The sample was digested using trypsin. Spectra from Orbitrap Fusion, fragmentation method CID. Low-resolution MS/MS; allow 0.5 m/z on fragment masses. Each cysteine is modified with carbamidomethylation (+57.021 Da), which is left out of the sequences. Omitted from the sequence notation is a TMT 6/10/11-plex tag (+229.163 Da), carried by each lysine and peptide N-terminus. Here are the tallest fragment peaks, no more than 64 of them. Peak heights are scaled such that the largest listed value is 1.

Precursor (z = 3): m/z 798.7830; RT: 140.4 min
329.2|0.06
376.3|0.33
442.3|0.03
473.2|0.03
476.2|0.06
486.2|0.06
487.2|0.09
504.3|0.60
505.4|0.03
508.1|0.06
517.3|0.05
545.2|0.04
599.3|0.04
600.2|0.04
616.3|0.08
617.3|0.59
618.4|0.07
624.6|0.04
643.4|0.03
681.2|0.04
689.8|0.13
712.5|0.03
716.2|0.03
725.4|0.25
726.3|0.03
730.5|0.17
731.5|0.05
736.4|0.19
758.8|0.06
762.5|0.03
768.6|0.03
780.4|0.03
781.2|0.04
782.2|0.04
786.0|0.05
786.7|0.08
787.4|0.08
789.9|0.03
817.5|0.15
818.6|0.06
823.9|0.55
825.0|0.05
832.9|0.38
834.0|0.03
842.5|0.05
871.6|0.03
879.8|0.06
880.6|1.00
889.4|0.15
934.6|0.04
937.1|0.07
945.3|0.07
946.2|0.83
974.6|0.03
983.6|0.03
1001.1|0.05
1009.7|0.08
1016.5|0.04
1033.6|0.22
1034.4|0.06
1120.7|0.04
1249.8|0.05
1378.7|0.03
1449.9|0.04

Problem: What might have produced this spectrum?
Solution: VFPYPTVSEEAQSLIQK 99%

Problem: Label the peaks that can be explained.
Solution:
329.2 → b(1)+
376.3 → y(1)+
476.2 → b(2)+
487.2 → y(2)-NH3+
504.3 → y(2)+
505.4 → y(2)+ isotope
616.3 → b(9)-H2O++
617.3 → y(3)+
618.4 → y(3)+ isotope
689.8 → b(10)++
712.5 → y(4)-H2O+
725.4 → b(11)++
730.5 → y(4)+
731.5 → y(4)+ isotope
736.4 → b(4)+
780.4 → b(12)-H2O++
817.5 → y(5)+
818.6 → y(5)+ isotope
823.9 → b(13)-H2O++
832.9 → b(13)++
880.6 → b(14)-H2O++
889.4 → b(14)++
934.6 → b(6)+
937.1 → b(15)-H2O++
946.2 → b(15)++
1001.1 → b(16)-H2O++
1016.5 → y(7)+
1033.6 → b(7)+ or y(16)++
1120.7 → b(8)+
1378.7 → b(10)+